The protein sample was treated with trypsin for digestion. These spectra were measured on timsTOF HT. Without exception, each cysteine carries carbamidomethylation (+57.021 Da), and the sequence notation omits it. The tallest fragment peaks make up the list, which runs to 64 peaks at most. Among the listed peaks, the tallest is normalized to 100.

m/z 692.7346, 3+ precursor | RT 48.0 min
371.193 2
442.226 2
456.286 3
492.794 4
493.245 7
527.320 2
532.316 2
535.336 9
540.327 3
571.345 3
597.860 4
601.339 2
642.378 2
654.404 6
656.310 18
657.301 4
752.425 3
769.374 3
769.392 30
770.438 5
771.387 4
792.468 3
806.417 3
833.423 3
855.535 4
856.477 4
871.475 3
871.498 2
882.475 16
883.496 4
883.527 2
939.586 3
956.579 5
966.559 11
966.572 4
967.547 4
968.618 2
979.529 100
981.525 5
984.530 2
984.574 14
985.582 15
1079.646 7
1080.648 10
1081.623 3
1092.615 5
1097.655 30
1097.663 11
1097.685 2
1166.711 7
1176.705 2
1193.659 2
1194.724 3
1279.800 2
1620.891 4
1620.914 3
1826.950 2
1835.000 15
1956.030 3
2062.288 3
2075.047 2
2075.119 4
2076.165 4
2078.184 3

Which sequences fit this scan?
IKDVAKDITIPLIYGGMTK
Assignment confidence: 0.99

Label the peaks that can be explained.
493.245 y5
656.310 y6
769.392 y7
882.475 y8
979.529 y9
1092.615 y10
1193.659 y11
1620.914 y15
1835.000 y17
456.286 b4
527.320 b5
770.438 b7
883.527 b8
984.574 b9
492.794 b9(2+)
1097.655 b10
1194.724 b11
597.860 b11(2+)
654.404 b12(2+)
792.468 b14(2+)
752.425 b7-18
966.559 b9-18
967.547 b9-17
1079.646 b10-18
540.327 b10-18(2+)
1176.705 b11-18
855.535 a8
956.579 a9
1166.711 a11
601.339 PLIYGG internal
985.582 b9 iso1

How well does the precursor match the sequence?
m/z (calc) = 692.7306; error = +5.7 ppm.